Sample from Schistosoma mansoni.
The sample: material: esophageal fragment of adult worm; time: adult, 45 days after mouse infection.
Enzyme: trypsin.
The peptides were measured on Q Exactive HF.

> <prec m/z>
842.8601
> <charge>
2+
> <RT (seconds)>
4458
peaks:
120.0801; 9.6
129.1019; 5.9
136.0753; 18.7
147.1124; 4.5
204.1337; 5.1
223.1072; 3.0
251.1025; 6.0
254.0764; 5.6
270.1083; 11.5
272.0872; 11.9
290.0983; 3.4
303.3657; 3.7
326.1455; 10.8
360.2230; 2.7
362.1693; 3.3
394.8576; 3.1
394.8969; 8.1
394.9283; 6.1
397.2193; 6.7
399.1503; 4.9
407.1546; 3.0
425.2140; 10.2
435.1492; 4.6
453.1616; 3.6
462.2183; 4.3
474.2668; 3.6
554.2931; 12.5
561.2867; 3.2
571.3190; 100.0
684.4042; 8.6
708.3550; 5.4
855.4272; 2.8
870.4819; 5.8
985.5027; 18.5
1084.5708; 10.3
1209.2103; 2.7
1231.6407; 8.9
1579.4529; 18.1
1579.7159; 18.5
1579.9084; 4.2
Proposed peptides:
* QGDPGDEMFFVEEGK - 0.90
Theoretical neutral mass: 1683.7087 Da
Error: -1.8 ppm
Intensity explained: 11%
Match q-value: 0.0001
From protein: cAMP-dependent protein kinase type II regulatory subunit (G4LV34)
Position in protein: 271-285
Residues whose order the peaks leave open: Q1-M8
Fragment annotation: 120.0801 (Imm-F), 129.1019 (y1-H2O), 147.1124 (y1), 204.1337 (y2), 462.2183 (y4), 561.2867 (y5), 708.3550 (y6), 855.4272 (y7)